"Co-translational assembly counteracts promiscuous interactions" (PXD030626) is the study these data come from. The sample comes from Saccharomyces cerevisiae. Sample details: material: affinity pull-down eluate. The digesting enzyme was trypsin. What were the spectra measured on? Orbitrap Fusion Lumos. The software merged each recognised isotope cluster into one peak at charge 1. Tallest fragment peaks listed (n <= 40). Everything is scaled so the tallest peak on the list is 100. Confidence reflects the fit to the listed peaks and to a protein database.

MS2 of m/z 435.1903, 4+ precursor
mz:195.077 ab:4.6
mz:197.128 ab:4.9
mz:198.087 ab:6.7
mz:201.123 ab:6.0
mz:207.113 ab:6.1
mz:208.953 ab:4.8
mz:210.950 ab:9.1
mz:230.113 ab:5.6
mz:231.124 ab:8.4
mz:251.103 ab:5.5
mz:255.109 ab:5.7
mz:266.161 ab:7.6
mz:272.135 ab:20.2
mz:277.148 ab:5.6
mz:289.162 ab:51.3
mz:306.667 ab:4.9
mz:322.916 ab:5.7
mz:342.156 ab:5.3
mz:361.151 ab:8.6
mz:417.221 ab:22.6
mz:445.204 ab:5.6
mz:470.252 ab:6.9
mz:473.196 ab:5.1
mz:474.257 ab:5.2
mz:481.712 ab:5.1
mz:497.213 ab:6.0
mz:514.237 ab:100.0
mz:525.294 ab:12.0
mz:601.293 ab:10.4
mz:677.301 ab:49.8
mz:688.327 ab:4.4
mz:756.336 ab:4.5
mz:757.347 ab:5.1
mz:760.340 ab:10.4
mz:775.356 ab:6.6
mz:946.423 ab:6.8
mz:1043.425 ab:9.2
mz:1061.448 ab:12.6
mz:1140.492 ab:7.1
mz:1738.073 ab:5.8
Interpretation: KHGFMSSNGDYD[-18.0106]GANR 90%
Modifications: dehydration on D12
Elemental formula: C72H104N24O25S
Theoretical neutral mass: 1736.7325 Da
Mass error: -0.2 ppm
Cleavages seen: 11 of 15
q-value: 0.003
Protein: Coatomer subunit delta (RET2, P43621)
Residues: 176-191
Taxon: Saccharomyces cerevisiae
Measured neutral mass: 1736.732 Da
Assigned peaks:
b6+++ 230.113
b2 266.161
y2-NH3 272.135
y2 289.162
HGF internal 342.156
y4 417.221
b8++ 445.204
b4 470.252
y9-H2O++ 473.196
y5-NH3 497.213
y5 514.237
b5 601.293
y6 677.301
b6 688.327
b7-H2O 757.347
b7 775.356
b9 946.423
b10 1061.448